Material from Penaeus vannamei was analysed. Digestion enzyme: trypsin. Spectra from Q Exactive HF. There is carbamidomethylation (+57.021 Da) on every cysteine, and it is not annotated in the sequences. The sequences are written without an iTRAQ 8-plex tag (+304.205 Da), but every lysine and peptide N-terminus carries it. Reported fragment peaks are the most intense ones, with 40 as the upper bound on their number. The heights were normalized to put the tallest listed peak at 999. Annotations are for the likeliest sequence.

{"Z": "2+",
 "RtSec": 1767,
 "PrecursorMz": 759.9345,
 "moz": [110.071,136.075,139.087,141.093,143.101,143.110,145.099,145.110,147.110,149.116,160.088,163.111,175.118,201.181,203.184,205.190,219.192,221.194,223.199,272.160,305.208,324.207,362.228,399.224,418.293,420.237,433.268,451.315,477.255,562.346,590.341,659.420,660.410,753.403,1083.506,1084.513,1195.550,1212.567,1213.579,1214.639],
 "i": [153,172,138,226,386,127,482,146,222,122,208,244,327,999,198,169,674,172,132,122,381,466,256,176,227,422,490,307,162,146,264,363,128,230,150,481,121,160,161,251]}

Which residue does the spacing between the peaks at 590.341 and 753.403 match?
The difference is 163.062, which corresponds to tyrosine (Y), residue mass 163.063.

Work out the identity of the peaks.
451.315 y1 +K, 420.237 b1 +D, 477.255 b2 +G, 590.341 b3 +I, 753.403 b4 +Y, 562.346 a3, 136.075 imm. Y, 305.208 cleaved tag

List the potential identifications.
DGIYVSEK
Estimated confidence: near certain, 98%
Other candidates: none in contention

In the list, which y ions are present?
y1.

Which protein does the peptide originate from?
Large ribosomal subunit protein uL6 (C7M84_012388, A0A3R7M1R2), residues 178 to 185.

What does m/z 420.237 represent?
The ion b1 accounts for m/z 420.237: the first residue (D), charge 1+.